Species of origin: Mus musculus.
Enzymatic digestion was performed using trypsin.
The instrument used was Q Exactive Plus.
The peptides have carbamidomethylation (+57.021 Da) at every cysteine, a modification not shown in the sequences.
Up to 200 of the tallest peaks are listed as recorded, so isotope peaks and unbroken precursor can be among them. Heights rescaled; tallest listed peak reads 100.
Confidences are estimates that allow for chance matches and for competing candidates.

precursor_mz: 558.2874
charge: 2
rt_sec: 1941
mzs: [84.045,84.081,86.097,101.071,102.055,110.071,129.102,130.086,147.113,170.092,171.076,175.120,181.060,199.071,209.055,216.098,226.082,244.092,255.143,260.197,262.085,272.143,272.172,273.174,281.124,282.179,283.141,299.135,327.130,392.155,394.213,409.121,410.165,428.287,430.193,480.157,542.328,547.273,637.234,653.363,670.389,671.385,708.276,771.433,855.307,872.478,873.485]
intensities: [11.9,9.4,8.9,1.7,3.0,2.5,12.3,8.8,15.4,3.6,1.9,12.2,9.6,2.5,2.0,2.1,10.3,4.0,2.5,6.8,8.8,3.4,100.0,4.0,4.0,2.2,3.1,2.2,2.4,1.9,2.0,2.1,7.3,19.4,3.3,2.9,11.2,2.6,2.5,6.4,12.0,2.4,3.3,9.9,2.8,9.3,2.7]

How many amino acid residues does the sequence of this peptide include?
Its length is 10 residues.

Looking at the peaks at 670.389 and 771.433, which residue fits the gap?
That is a gap of 101.044, so it matches threonine (T) (residue mass 101.048).

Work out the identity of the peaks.
428.287 (y4) | 147.113 (y1) | 129.102 (y1-H2O) | 670.389 (y6) | 84.045 (imm(E-H2O)) | 542.328 (y5) | 226.082 (b2-H2O) | 771.433 (y7) | 84.081 (imm(K-NH3)) | 872.478 (y8) | 86.097 (imm(L/I)) | 130.086 (y1-NH3) | 260.197 (y2) | 653.363 (y6-NH3) | 244.092 (b2) | 283.141 (int. NPA) | 102.055 (a1) | 873.485 (y8 isotope) | 327.130 (b3-H2O) | 282.179 (int. PAL) | 216.098 (a2) | 101.071 (imm(Q))

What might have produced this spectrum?
1. ENTTQNPALK [confident, 99%]

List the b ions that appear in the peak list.
b2.